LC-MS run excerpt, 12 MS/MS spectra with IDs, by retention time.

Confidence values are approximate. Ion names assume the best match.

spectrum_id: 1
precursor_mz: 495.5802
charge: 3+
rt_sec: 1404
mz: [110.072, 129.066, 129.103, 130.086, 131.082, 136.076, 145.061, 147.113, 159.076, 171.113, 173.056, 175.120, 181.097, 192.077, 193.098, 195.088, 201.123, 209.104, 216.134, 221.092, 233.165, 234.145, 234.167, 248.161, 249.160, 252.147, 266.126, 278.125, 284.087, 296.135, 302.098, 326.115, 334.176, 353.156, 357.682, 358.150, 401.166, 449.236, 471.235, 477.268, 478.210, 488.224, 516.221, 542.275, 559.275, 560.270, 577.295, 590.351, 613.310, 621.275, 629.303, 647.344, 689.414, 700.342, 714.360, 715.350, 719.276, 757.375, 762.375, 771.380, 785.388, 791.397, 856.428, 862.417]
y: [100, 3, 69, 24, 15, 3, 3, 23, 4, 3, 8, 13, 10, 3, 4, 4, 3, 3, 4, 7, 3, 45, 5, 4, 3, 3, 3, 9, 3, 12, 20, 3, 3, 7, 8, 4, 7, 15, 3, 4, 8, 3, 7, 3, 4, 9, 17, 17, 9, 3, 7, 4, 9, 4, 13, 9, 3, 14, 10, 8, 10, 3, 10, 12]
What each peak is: y1 +K (147.113), y2 +T (248.161), y4 +SN (449.236), y5 +Q (577.295), y6 +H (714.360), y6^2+ (357.682), y7 +A (785.388), y8 +A (856.428), b2 +SA (159.076), b3 +H (296.135), b4 +G (353.156), b5 +Y (516.221), b6 +I (629.303), b7 +A (700.342), b8 +A (771.380), y1-H2O (129.103), y1-NH3 (130.086), y5-NH3 (560.270), b3-H2O (278.125), a2 (131.082), a5 (488.224), int(GY-CO) (193.098), int(HG) (195.088), int(AH) (209.104), int(GY) (221.092), int(HQ) (266.126), int(GYI) (334.176), int(HGY) (358.150), int(HGYI) (471.235), immonium H (110.072), immonium Y (136.076)
Leading candidate: SAHGYIAAHQSNTK (99%)
Chemical formula: C63H97N21O21; Protein match: Serine/threonine-protein kinase PAK 3 (Pak3, Q61036); Protein positions: 161-174; Protein's organism: Mus musculus

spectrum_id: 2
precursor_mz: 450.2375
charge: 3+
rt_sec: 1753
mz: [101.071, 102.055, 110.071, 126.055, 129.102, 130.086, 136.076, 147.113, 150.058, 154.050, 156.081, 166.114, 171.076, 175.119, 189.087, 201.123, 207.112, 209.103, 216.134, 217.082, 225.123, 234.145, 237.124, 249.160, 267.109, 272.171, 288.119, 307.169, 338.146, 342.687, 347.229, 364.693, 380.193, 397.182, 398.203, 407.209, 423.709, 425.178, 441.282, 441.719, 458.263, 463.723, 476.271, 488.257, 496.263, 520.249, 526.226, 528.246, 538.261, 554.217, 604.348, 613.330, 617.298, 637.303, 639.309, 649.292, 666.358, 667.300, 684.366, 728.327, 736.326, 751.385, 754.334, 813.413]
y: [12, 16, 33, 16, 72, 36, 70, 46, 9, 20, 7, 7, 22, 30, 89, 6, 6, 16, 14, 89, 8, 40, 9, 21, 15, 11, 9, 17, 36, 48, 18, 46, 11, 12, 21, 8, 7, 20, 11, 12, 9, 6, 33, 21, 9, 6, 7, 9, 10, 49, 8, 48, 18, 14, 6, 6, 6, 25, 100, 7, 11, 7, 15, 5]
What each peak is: y1 +R (175.119), y4 +GQQ (488.257), y5 +E (617.298), b4 (441.282), b5 +Y (604.348), y6-NH3 (728.327), immonium Q (101.071), immonium E (102.055), immonium Y (136.076)
Leading candidate: KLQAYQEGQQR (90%)
Chemical formula: C57H93N19O19; Protein match: Rootletin (Crocc, Q8CJ40); Protein positions: 160-170; Protein's organism: Mus musculus

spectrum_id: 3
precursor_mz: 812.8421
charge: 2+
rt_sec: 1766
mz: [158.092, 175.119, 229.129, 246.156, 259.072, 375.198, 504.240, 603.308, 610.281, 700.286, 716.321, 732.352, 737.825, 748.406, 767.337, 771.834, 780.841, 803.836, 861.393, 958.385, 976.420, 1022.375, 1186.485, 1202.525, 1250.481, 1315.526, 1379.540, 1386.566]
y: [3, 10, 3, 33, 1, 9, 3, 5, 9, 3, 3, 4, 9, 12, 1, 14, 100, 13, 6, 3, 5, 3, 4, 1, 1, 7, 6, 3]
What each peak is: y1 +R (175.119), y2 +A (246.156), y3 +E (375.198), y4 +E (504.240), y5 +V (603.308), y6 +E (732.352), y7 +E (861.393), y8 +D (976.420), y10^2+ +SR (610.281), b8 (1022.375), b10 +VE (1250.481), y1-NH3 (158.092), y2-NH3 (229.129), y10-NH3 (1202.525), b2-H2O (259.072), b6-CH4SO (700.286), b10-CH4SO (1186.485), b11-CH4SO (1315.526), b12-CH4SO (1386.566), prec-CH4SO^2+ (780.841), prec-H2O^2+ (803.836)
Leading candidate: EM[Oxidation]ESRDEEVEEAR (99%)
Chemical formula: C62H101N19O30S; Protein match: Unconventional myosin-XVIIIa (Myo18a, Q9JMH9); Protein positions: 1585-1597; Protein's organism: Mus musculus

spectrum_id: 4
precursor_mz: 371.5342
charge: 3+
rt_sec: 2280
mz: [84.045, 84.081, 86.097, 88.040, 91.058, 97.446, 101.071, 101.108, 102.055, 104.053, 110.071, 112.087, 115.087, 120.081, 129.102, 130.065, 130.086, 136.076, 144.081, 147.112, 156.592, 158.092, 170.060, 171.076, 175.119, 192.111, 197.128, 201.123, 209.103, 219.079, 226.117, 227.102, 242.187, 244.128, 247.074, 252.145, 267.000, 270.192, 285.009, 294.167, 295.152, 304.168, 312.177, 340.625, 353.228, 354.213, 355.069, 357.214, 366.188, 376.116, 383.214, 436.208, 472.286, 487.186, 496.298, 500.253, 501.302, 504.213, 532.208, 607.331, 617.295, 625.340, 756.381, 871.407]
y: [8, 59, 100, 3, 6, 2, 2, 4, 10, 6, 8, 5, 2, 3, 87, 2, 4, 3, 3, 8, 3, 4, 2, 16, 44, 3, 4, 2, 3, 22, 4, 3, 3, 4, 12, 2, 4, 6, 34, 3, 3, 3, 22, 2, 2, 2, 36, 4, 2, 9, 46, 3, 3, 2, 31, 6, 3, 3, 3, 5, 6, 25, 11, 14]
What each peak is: y1 +R (175.119), y2 +H (312.177), y2^2+ (156.592), y3 +A (383.214), y3^2+ (192.111), y4 +L (496.298), y5 +E (625.340), y6 +M (756.381), y7 +D (871.407), y7^2+ (436.208), y8^2+ +K (500.253), b2 +LK (242.187), b3 +D (357.214), b5 +ME (617.295), y1-NH3 (158.092), y2-H2O (294.167), y2-NH3 (295.152), y3-NH3 (366.188), y5-H2O (607.331), y5-H2O^2+ (304.168), int(AH) (209.103), int(DM-CO) (219.079), int(KD) (244.128), int(DM) (247.074), int(DME) (376.116), int(KDME) (504.213), immonium E-H2O (84.045), immonium K-NH3 (84.081), immonium L/I (86.097), immonium D (88.040), immonium K (101.108), immonium E (102.055), immonium M (104.053), immonium H (110.071), immonium R-NH3 (112.087)
Leading candidate: LKDMELAHR (99%)
Chemical formula: C47H81N15O14S; Protein match: Rho guanine nucleotide exchange factor 11 (Arhgef11, Q68FM7); Protein positions: 1469-1477; Protein's organism: Mus musculus

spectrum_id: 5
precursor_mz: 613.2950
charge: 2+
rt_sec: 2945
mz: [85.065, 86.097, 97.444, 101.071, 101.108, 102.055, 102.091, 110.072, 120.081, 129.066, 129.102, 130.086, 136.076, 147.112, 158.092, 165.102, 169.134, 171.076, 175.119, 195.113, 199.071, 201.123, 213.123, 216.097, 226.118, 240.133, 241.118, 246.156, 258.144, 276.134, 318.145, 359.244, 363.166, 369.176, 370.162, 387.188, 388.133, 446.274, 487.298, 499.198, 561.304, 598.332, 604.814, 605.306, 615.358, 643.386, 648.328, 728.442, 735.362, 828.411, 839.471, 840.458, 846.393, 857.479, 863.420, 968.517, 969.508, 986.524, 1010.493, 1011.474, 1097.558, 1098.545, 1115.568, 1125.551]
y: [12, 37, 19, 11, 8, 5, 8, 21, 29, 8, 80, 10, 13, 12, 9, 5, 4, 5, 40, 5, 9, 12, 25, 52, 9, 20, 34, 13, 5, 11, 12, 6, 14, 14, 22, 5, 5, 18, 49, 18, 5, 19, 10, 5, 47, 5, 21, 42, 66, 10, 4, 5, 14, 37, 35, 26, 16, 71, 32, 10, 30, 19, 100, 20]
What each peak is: y1 +R (175.119), y2 +A (246.156), y3 +L (359.244), y4 +S (446.274), y5 +D (561.304), y6 +S (648.328), y7 +S (735.362), y8 +Q (863.420), y9 +F (1010.493), b2 +TN (216.097), b3 +F (363.166), y1-NH3 (158.092), y8-NH3 (846.393), b2-NH3 (199.071), int(DSLA) (387.188), immonium L/I (86.097), immonium Q (101.071), immonium F (120.081)
Leading candidate: TNFQSSDSLAR (99%)
Chemical formula: C50H80N16O20; Protein match: PDZ domain-containing protein 2 (Pdzd2, E9Q1M1); Protein positions: 316-326; Protein's organism: Mus musculus

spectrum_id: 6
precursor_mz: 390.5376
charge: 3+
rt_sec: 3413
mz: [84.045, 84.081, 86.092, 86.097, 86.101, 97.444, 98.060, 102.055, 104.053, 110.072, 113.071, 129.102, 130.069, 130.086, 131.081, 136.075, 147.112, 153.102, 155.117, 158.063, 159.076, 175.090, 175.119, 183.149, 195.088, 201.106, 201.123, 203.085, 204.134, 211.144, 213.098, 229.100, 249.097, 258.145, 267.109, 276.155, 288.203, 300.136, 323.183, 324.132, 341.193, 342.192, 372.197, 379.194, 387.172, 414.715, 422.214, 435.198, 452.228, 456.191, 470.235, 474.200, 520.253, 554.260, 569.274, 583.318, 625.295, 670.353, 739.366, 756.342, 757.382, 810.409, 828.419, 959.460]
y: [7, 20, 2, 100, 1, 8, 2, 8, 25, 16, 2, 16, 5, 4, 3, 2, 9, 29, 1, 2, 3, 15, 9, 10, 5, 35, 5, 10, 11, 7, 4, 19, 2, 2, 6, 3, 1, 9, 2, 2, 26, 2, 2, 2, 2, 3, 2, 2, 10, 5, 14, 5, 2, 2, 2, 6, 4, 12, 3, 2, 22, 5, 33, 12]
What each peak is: y1 +K (147.112), y2 +G (204.134), y3 +H (341.193), y4 +E (470.235), y5 +L (583.318), y6 +S (670.353), y7 +S (757.382), y7^2+ (379.194), y8 +A (828.419), y8^2+ (414.715), y9 +M (959.460), b2 +LP (211.144), y1-H2O (129.102), y1-NH3 (130.086), y3-H2O (323.183), y4-H2O (452.228), y7-H2O (739.366), y8-H2O (810.409), b6-H2O (569.274), a2 (183.149), int(AS-CO) (131.081), int(AS) (159.076), int(MA-CO) (175.090), int(HG) (195.088), int(PM-CO) (201.106), int(SL) (201.123), int(MA) (203.085), int(PM) (229.100), int(EH-H2O) (249.097), int(EH) (267.109), int(PMA) (300.136), int(EHG) (324.132), int(PMASS) (474.200), immonium E-H2O (84.045), immonium K-NH3 (84.081), immonium L/I (86.097), immonium E (102.055), immonium M (104.053), immonium H (110.072)
Leading candidate: LPMASSLEHGK (99%)
Chemical formula: C50H84N14O16S; Protein match: Spectrin beta chain (Sptbn2, Q68FG2); Protein positions: 1508-1518; Protein's organism: Mus musculus

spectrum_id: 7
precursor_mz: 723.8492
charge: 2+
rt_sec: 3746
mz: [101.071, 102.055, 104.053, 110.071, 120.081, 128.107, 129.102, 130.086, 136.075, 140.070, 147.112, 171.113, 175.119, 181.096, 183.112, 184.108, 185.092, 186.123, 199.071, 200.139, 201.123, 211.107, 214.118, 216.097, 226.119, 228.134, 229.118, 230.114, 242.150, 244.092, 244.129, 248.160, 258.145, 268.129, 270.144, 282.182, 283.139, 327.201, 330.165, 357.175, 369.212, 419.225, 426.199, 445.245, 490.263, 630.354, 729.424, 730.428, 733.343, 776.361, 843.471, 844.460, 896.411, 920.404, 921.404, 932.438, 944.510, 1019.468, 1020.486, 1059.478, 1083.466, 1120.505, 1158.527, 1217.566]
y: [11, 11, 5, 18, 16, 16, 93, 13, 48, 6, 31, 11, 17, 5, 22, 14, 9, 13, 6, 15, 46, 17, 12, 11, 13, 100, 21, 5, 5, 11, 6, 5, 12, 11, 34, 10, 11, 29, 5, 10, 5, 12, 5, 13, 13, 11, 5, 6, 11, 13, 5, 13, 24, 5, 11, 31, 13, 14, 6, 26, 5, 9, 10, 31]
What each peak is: y1 +R (175.119), y7 (932.438), y8 +S (1019.468), y9 +T (1120.505), y10 +P (1217.566), b2 +QT (230.114), a1 (101.071), immonium M (104.053)
Leading candidate: QTPTSPC[Carbamidomethyl]QQLMR (90%)
Chemical formula: C58H99N19O20S2; Protein match: Rho GTPase-activating protein 39 (Arhgap39, P59281); Protein positions: 358-369; Protein's organism: Mus musculus

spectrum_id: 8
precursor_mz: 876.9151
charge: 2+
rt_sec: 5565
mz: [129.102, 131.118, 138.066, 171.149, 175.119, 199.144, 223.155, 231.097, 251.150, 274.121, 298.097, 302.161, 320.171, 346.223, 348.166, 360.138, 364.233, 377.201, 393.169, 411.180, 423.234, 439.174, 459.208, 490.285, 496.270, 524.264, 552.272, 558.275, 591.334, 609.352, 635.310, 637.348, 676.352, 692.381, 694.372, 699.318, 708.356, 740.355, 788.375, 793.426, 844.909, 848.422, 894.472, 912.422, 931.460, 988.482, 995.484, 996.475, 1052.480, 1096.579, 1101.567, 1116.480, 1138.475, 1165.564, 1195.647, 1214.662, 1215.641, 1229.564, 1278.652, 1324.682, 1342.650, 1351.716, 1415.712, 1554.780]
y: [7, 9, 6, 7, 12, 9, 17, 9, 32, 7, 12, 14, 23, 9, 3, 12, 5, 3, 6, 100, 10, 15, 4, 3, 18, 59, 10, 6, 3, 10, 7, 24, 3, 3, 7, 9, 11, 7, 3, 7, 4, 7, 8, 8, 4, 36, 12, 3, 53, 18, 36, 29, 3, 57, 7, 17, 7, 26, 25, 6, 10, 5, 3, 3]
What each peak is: y1 +R (175.119), y3 +FT (423.234), y4 +E (552.272), y5 +M[Oxidation] (699.318), y7 +NV (912.422), y9 +GM[Oxidation] (1116.480), y10 +L (1229.564), y11 +L (1342.650), y12^2+ +H (740.355), b2 +LC[Carbamidomethyl] (274.121), b3 +H (411.180), b4 +L (524.264), b5 +L (637.348), b6 +G (694.372), y5-CH4SO (635.310), y7-CH4SO (848.422), y9-CH4SO (1052.480), y10-CH4SO (1165.564), y11-CH4SO (1278.652), y12-CH4SO (1415.712), y12-CH4SO^2+ (708.356), b3-H2O (393.169), b6-H2O (676.352), a4 (496.270), a5 (609.352), prec-CH4SO^2+ (844.909), int(HLL) (364.233)
Leading candidate: LC[Carbamidomethyl]HLLGM[Oxidation]NVM[Oxidation]EFTR (99%)
Chemical formula: C74H121N21O22S3; Protein match: Myosin-10 (Myh10, Q61879); Protein positions: 381-394; Protein's organism: Mus musculus

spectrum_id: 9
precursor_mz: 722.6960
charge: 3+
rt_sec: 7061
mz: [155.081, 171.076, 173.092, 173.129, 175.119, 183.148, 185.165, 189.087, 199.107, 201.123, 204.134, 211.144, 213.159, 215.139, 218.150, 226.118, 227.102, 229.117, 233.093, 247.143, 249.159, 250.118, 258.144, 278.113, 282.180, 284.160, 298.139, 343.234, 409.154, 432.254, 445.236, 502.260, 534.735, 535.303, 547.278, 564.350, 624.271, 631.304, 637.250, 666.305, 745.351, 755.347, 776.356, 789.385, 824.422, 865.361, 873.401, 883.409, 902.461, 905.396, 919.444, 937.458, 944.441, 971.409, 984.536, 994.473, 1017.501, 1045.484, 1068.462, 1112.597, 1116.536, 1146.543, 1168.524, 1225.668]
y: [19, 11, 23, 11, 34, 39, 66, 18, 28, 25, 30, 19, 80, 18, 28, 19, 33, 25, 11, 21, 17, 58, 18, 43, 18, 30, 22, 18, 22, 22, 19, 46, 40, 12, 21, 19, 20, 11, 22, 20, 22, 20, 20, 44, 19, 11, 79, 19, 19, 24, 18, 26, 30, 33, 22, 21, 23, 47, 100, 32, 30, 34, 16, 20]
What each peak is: y4 (445.236), y5 +G (502.260), y6 +E (631.304), y7 +N (745.351), y9 +GA (873.401), y10 +A (944.441), y11 +T (1045.484), y12 +A (1116.536), b2 +ST (189.087), b10 (937.458), b2-H2O (171.076), b3-H2O (284.160), b10-H2O (919.444)
Leading candidate: STLSATSAFAIATAGANEGPSNK (90%)
Chemical formula: C91H148N26O35; Protein match: Ras-specific guanine nucleotide-releasing factor 1 (Rasgrf1, P27671); Protein positions: 887-909; Protein's organism: Mus musculus

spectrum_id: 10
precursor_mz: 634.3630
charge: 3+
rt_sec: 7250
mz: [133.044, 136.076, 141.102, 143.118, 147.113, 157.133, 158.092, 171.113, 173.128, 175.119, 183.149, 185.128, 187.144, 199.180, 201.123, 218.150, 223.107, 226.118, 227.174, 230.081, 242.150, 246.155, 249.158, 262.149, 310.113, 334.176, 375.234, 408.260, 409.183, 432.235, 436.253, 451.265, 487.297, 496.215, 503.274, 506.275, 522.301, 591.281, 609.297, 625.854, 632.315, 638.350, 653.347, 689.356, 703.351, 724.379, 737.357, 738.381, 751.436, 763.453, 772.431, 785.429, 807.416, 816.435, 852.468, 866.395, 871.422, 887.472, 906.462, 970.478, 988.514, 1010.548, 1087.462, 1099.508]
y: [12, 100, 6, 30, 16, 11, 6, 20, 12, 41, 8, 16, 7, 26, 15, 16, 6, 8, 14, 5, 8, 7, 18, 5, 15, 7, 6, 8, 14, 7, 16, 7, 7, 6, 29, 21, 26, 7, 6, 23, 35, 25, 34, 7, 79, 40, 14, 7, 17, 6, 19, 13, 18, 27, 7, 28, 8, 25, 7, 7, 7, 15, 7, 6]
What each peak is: y1 +K (147.113), y2 +A (218.150), y6 (638.350), y7 +I (751.436), y10 +GTT (1010.548), b2 +LI (227.174), y2-NH3 (201.123), a2 (199.180), int(PAG) (226.118), int(AYV) (334.176), int(PAGPI) (436.253), immonium Y (136.076)
Leading candidate: LIPAGPITQGTTISAYVAK (90%)
Chemical formula: C87H145N21O26

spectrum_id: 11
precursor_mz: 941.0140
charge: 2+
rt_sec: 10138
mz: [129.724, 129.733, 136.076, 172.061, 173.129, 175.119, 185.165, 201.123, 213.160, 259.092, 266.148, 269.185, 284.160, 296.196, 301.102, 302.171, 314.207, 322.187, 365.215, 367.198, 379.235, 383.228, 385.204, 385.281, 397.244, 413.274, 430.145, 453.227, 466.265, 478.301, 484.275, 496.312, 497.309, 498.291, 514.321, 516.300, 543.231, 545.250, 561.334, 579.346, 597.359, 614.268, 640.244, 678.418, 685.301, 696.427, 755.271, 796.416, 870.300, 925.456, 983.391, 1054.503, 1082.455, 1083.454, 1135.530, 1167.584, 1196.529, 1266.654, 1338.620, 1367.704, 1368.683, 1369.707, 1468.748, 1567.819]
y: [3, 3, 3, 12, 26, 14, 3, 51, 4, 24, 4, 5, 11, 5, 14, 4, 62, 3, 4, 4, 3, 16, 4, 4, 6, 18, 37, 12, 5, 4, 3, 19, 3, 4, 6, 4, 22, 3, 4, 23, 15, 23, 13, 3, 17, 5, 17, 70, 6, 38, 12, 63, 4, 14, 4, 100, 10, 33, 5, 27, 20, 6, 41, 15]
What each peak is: y1 +R (175.119), y2 +F (322.187), y3 +M (453.227), y6 +PFV (796.416), y7 +E (925.456), y8 +E (1054.503), y9 +L (1167.584), y10 +V (1266.654), y11 +T (1367.704), y12 +T (1468.748), y13 +V (1567.819), b2 +SL (201.123), b3 +I (314.207), b4 +V (413.274), b5 +T (514.321), b3-H2O (296.196), b5-H2O (496.312), b6-H2O (597.359), b7-H2O (696.427), a2 (173.129), a4 (385.281), int(IV-CO) (185.165), int(IV) (213.160), int(EE) (259.092), int(VTT-H2O) (284.160), int(VTT) (302.171)
Leading candidate: SLIVTTVLEEPFVMFR (99%)
Chemical formula: C88H141N19O24S; Protein match: Glutamate receptor ionotropic, kainate 3 (Grik3, B1AS29); Protein positions: 435-450; Protein's organism: Mus musculus

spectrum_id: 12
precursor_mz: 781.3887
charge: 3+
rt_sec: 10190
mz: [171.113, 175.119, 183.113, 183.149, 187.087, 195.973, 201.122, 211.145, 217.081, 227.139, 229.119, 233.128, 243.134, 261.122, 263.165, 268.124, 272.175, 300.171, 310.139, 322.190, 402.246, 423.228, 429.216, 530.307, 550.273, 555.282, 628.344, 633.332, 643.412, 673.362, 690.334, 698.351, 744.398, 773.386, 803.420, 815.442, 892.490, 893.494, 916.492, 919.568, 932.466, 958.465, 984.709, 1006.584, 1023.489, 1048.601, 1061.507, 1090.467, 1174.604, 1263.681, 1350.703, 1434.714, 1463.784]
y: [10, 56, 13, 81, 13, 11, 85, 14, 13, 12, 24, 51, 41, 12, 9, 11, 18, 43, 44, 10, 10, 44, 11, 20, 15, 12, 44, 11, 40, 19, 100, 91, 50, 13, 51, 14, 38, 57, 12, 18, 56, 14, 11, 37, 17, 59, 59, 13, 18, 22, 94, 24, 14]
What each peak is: y1 +R (175.119), y3 +NL (402.246), y4 +Q (530.307), y5 +C[Carbamidomethyl] (690.334), y6 +I (803.420), y7 +E (932.466), y8 +E (1061.507), y9 +I (1174.604), y11 +PY (1434.714), b6 (633.332), y12-NH3^2+ (773.386), a2 (183.113), int(PPD) (310.139), int(PPDL) (423.228), int(PPDLFQ) (698.351)
Leading candidate: [Gln->pyro-Glu]-QVPPDLFQPYIEEIC[Carbamidomethyl]QNLR (99%)
Chemical formula: C106H160N26O32S; Protein match: Beta-adrenergic receptor kinase 1 (Grk2, Q99MK8); Protein positions: 140-158; Protein's organism: Mus musculus

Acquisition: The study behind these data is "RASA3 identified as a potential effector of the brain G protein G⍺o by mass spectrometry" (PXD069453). The sample originates from Mus musculus. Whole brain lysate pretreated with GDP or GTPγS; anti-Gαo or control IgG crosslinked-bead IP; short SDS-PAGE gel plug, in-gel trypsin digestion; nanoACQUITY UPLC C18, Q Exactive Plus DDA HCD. Recorded for this sample: material: whole brain lysate immunoprecipitate; treatment: control IgG IP; extract: gel plug in-gel tryptic digest. Proteins were proteolysed with trypsin. Fragment spectra were generated by HCD and measured on Q Exactive Plus.